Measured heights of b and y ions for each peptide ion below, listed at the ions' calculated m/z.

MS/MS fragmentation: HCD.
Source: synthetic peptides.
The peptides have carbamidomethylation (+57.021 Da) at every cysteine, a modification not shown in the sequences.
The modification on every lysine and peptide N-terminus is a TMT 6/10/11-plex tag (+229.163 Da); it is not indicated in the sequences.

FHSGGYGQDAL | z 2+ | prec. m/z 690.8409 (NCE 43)
```
- 132.102: 12 = y1
- 203.139: 6 = y2
- 358.190: 100 = b5^2+
- 377.239: 50 = b1
- 439.722: 9 = b6^2+
- 468.232: 13 = b7^2+
- 514.298: 40 = b2
- 589.775: 2 = b9^2+
- 601.330: 14 = b3
- 658.351: 15 = b4
- 715.372: 37 = b5
- 878.436: 7 = b6
- 935.457: 7 = b7
```

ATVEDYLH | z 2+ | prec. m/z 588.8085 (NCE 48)
```
- 156.077: 100 = y1
- 269.161: 4 = y2
- 301.207: 26 = b1
- 402.255: 42 = b2
- 501.323: 22 = b3
- 630.366: 26 = b4
- 745.393: 76 = b5
- 908.456: 1 = b6
```

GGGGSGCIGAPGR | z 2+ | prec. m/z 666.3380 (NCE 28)
```
- 175.119: 93 = y1
- 232.140: 8 = y2
- 287.192: 16 = b1
- 329.193: 42 = y3
- 344.213: 11 = b2
- 400.230: 12 = y4
- 401.235: 8 = b3
- 457.252: 21 = y5
- 458.256: 9 = b4
- 545.288: 10 = b5
- 570.336: 7 = y6
- 602.310: 19 = b6
- 730.366: 5 = y7
- 762.340: 52 = b7
- 787.388: 14 = y8
- 874.420: 10 = y9
- 875.424: 29 = b8
- 931.441: 12 = y10
- 932.446: 61 = b9
- 988.463: 40 = y11
- 1003.483: 100 = b10
- 1045.484: 22 = y12
- 1157.557: 27 = b12
```

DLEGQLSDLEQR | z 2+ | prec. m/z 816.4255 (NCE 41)
```
- 175.119: 58 = y1
- 303.178: 93 = y2
- 345.197: 100 = b1
- 432.220: 6 = y3
- 458.281: 27 = b2
- 545.304: 77 = y4
- 587.324: 49 = b3
- 644.345: 24 = b4
- 660.331: 6 = y5
- 747.363: 8 = y6
- 772.404: 56 = b5
- 860.447: 5 = y7
- 885.488: 13 = b6
- 972.520: 6 = b7
- 988.506: 2 = y8
- 1045.527: 21 = y9
- 1087.547: 33 = b8
- 1174.570: 6 = y10
- 1287.654: 16 = y11
- 1457.732: 4 = b11
```

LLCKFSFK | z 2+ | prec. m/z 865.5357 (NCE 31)
```
- 343.254: 100 = b1
- 376.276: 93 = y1
- 456.338: 73 = b2
- 487.317: 12 = b4^2+
- 523.344: 42 = y2
- 557.855: 7 = y5^2+
- 560.851: 9 = b5^2+
- 604.367: 22 = b6^2+
- 610.376: 59 = y3
- 616.369: 25 = b3
- 637.870: 40 = y6^2+
- 677.901: 22 = b7^2+
- 694.412: 95 = y7^2+
- 757.445: 56 = y4
- 973.627: 49 = b4
- 1114.703: 24 = y5
- 1120.695: 44 = b5
- 1207.727: 37 = b6
- 1274.733: 67 = y6
- 1354.796: 39 = b7
- 1387.817: 75 = y7
```

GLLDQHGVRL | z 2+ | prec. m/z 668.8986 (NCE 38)
```
- 287.192: 21 = b1
- 288.203: 7 = y2
- 387.271: 4 = y3
- 400.276: 23 = b2
- 444.293: 9 = y4
- 447.256: 14 = b6^2+
- 475.766: 40 = b7^2+
- 513.360: 14 = b3
- 525.301: 9 = b8^2+
- 525.806: 7 = y9^2+
- 581.352: 9 = y5
- 603.351: 29 = b9^2+
- 628.387: 100 = b4
- 709.410: 79 = y6
- 756.445: 31 = b5
- 824.437: 9 = y7
- 893.504: 8 = b6
- 937.521: 9 = y8
- 950.526: 6 = b7
- 1049.594: 5 = b8
- 1050.605: 7 = y9
```

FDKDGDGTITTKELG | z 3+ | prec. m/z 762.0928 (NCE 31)
```
- 377.239: 3 = b1
- 425.265: 2 = b3^2+
- 482.779: 57 = b4^2+
- 492.266: 14 = b2
- 511.290: 4 = b5^2+
- 568.803: 100 = b6^2+
- 597.314: 5 = b7^2+
- 647.838: 16 = b8^2+
- 675.424: 5 = y4
- 704.380: 14 = b9^2+
- 754.904: 7 = b10^2+
- 776.472: 8 = y5
- 805.427: 2 = b11^2+
- 877.519: 12 = y6
- 897.006: 12 = y13^2+
- 954.520: 4 = y14^2+
- 964.550: 2 = b4
- 990.603: 4 = y7
- 1091.651: 1 = y8
- 1136.599: 2 = b6
- 1148.672: 22 = y9
- 1294.668: 1 = b8
- 1320.721: 10 = y11
```

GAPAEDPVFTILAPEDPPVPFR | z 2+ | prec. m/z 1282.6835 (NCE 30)
```
- 287.192: 1 = b1
- 358.229: 8 = b2
- 419.240: 2 = y3
- 655.361: 5 = b5
- 712.414: 100 = y6
- 770.388: 34 = b6
- 827.441: 1 = y7
- 966.509: 4 = b8
- 1053.536: 7 = y9
- 1113.578: 3 = b9
- 1124.573: 3 = y10
- 1214.625: 3 = b10
- 1237.658: 3 = y11
- 1327.710: 5 = b11
- 1440.794: 6 = b12
- 1451.789: 2 = y13
- 1511.831: 12 = b13
- 1598.858: 1 = y14
- 1794.979: 12 = y16
- 1852.953: 24 = b16
- 1910.006: 1 = y17
```

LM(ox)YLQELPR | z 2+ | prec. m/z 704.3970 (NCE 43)
```
- 175.119: 100 = y1
- 272.172: 96 = y2
- 343.254: 89 = b1
- 385.256: 80 = y3
- 490.290: 25 = b2
- 514.298: 12 = y4
- 642.357: 15 = y5
- 653.353: 25 = b3
- 755.441: 15 = y6
- 766.437: 11 = b4
- 894.496: 6 = b5
- 918.504: 26 = y7
```

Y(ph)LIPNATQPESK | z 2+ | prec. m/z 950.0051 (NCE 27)
```
- 376.276: 7 = y1
- 463.308: 12 = y2
- 473.200: 11 = b1
- 586.284: 17 = b2
- 600.825: 3 = y9^2+
- 689.403: 43 = y4
- 699.368: 100 = b3
- 817.462: 6 = y5
- 918.509: 8 = y6
- 981.501: 6 = b6
- 989.547: 5 = y7
- 1082.548: 2 = b7
- 1103.589: 1 = y8
- 1200.642: 58 = y9
- 1210.607: 8 = b8
- 1313.726: 4 = y10
- 1426.810: 3 = y11
- 1436.702: 3 = b10
```